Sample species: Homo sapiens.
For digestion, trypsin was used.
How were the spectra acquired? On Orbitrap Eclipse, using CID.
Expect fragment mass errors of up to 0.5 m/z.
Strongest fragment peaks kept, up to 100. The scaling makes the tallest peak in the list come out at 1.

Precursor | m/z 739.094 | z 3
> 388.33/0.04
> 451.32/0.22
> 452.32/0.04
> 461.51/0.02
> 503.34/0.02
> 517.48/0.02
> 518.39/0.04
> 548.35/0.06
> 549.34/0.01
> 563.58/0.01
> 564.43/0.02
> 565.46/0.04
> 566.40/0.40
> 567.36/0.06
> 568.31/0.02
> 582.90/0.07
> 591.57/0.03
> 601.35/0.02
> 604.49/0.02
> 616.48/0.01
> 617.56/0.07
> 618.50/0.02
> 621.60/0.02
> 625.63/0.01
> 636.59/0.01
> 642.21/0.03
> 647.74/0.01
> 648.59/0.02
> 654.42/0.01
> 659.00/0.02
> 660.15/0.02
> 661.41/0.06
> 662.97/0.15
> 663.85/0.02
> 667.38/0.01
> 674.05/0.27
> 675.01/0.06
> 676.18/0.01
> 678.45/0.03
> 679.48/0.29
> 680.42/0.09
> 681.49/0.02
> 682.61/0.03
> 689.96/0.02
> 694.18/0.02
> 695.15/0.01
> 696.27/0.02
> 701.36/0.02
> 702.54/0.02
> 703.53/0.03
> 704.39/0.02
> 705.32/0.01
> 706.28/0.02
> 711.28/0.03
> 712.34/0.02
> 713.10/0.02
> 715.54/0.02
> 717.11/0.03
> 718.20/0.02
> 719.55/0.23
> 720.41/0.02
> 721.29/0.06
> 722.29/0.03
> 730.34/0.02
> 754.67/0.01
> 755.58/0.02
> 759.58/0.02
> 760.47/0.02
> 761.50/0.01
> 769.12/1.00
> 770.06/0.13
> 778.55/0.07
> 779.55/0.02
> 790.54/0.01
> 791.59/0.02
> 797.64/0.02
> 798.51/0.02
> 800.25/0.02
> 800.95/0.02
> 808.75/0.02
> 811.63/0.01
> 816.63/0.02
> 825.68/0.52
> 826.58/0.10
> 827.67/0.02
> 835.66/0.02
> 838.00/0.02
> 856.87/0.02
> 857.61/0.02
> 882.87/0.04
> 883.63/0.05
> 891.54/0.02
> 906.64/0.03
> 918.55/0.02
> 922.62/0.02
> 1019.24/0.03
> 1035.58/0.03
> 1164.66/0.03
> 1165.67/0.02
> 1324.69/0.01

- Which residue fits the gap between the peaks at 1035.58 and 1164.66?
  Taking the difference yields 129.08, in agreement with glutamate (E), residue mass 129.04.

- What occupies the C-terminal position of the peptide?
  That is lysine (K).

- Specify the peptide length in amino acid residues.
  Residues: 13.

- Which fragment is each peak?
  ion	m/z
y1	451.32
y2	566.40
y3	679.48
y4	778.55
b5	922.62
b6	1035.58
b7	1164.66
b8^2	662.97
b9^2	719.55
b10^2	769.12
b11^2	825.68
y2-18	548.35
y3-18	661.41
y1 13C	452.32
y2-18 13C	549.34
y2 13C	567.36
y3 13C	680.42
y4 13C	779.55
b7 13C	1165.67

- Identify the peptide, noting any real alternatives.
  (+304.21)-LVNQYLEC(+57.02)LVLDK(+304.21) - very high, 99%